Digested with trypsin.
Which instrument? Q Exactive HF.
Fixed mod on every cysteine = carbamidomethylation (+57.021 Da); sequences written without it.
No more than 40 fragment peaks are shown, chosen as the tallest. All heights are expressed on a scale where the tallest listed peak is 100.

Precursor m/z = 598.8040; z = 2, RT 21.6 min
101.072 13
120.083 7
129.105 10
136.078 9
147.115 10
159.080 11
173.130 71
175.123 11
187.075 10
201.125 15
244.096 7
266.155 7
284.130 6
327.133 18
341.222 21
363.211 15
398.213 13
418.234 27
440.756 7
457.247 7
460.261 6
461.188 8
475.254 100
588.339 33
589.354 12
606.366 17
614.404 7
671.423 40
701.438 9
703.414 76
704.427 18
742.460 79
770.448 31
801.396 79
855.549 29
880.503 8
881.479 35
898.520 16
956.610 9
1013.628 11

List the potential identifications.
  SLQS(ph)LLGPSSK, probability 0.99

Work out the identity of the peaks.
| m/z | ion |
|---|---|
| 147.115 | y1 |
| 418.234 | y4 |
| 475.254 | y5 |
| 588.339 | y6 |
| 201.125 | b2 |
| 129.105 | y1-H2O |
| 457.247 | y5-H2O |
| 770.448 | y8-H3PO4 |
| 173.130 | a2 |
| 101.072 | Q immonium |

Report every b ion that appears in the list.
b2.

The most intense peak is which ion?
m/z 475.254 is y5: the last 5 residues (GPSSK), charge 1+.

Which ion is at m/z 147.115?
You are looking at y1 at m/z 147.115, which corresponds to the last residue (K), charge 1+.

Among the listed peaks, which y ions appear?
y1, y4, y5 and y6.